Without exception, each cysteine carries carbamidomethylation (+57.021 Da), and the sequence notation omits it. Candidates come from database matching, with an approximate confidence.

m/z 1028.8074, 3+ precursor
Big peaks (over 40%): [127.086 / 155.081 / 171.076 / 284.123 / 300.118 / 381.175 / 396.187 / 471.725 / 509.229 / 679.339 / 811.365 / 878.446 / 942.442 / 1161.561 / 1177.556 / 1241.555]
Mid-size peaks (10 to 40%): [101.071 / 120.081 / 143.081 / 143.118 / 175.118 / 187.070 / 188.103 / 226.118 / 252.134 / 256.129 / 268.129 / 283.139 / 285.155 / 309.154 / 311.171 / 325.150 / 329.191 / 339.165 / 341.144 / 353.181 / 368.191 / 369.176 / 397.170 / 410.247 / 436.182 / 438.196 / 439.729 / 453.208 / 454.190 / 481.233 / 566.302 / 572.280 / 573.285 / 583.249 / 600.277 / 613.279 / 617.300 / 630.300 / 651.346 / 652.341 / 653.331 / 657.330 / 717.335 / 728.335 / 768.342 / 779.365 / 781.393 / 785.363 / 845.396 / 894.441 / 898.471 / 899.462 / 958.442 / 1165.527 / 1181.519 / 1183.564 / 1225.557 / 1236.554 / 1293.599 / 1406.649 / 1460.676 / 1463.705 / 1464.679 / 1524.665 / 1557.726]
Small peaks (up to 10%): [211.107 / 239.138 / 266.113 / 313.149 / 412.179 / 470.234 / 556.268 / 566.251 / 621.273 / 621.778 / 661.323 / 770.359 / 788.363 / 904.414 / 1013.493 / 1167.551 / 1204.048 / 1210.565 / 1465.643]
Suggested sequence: GLP[Oxidation]GPP[Oxidation]GAP[Oxidation]GPQGFQGPPGEP[Oxidation]GEPGASGPM[Oxidation]GPR (prob. 35%)
Peak annotations: 175.118 = y_1, 329.191 = y_3, 573.285 = y_5, 630.300 = y_6, 717.335 = y_7, 788.363 = y_8, 845.396 = y_9, 942.442 = y_10, 471.725 = y_10++, 1241.555 = y_13, 621.273 = y_13++, 1524.665 = y_16, 811.365 = y_17++, 679.339 = b_8, 1406.649 = b_15, 1463.705 = b_16, 566.302 = y_6-CH4SO, 613.279 = y_6-NH3, 653.331 = y_7-CH4SO, 770.359 = y_8-H2O, 781.393 = y_9-CH4SO, 878.446 = y_10-CH4SO, 439.729 = y_10-CH4SO++, 1177.556 = y_13-CH4SO, 1460.676 = y_16-CH4SO, 1557.726 = y_17-CH4SO, 779.365 = y_17-CH4SO++, 661.323 = b_8-H2O, 143.118 = a_2, 651.346 = a_8, 226.118 = int. PGA, 252.134 = int. GPP, 266.113 = int. PGE-H2O, 268.129 = int. P[Oxidation]GP, 283.139 = int. GPQ, 284.123 = int. PGE, 300.118 = int. GEP[Oxidation], 309.154 = int. GPPG, 313.149 = int. PGAS, 325.150 = int. GPP[Oxidation]G, 339.165 = int. PP[Oxidation]GA, 341.144 = int. GEPG, 381.175 = int. P[Oxidation]GPP[Oxidation], 396.187 = int. P[Oxidation]GPQ, 397.170 = int. PGEP[Oxidation], 412.179 = int. P[Oxidation]GAP[Oxidation]G, 438.196 = int. P[Oxidation]GPP[Oxidation]G, 453.208 = int. P[Oxidation]GPQG, 454.190 = int. PGEP[Oxidation]G, 600.277 = int. P[Oxidation]GPQGF, 101.071 = immonium Q, 120.081 = immonium F, 621.778 = y_13++ M+1

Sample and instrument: The sample analysed here came from Homo sapiens. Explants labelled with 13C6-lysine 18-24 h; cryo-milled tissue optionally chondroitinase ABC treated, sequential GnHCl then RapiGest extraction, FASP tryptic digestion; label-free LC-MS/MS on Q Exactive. Experimental condition: material: normal palmar fascia explant tissue; clinical group: normal (carpal tunnel surgery control). For digestion, trypsin was used. For these measurements the instrument was Q Exactive.